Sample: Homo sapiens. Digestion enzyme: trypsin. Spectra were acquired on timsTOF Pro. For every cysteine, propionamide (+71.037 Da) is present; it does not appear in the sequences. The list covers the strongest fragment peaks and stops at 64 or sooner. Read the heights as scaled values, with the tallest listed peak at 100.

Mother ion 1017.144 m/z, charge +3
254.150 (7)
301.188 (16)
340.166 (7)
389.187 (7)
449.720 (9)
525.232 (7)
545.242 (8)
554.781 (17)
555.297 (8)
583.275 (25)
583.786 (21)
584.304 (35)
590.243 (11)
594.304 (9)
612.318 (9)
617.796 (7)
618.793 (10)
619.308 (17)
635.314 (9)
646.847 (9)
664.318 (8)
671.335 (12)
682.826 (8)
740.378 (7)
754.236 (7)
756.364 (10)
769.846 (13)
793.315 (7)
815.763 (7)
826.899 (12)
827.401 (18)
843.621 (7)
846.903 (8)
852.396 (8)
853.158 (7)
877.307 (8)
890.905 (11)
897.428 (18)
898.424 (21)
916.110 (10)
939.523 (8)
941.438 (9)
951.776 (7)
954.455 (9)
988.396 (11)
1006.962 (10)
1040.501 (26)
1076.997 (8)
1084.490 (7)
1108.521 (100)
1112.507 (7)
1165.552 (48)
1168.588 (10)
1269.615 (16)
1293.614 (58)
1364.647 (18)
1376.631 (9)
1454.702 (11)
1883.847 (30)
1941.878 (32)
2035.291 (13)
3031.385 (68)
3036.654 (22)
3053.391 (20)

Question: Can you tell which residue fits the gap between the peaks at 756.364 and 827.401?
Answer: A gap of 71.037 fits alanine (A), residue mass 71.037.

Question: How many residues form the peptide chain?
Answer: Number of residues: 39.

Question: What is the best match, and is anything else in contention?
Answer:
1. GLGAGAGAGGSAGGVGATGGAGCAGAGPGGPESPDAGPK | 99%

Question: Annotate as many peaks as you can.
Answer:
301.188: y3
525.232: int PGGPES
555.297: b8
583.275: y13(2+)
584.304: y6
594.304: b9-18
612.318: b9
618.793: y14(2+)
671.335: y7
682.826: y16(2+)
756.364: b11
769.846: y17(2+)
827.401: b12
890.905: y21(2+)
897.428: y9
941.438: b14
954.455: y10
1040.501: b15
1108.521: y12
1165.552: y13
1168.588: b17
1269.615: b18
1293.614: y15
1364.647: y16
1454.702: b21
1941.878: b27

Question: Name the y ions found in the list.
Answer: y3, y6, y7, y9, y10, y12, y13, y14, y15, y16, y17 and y21.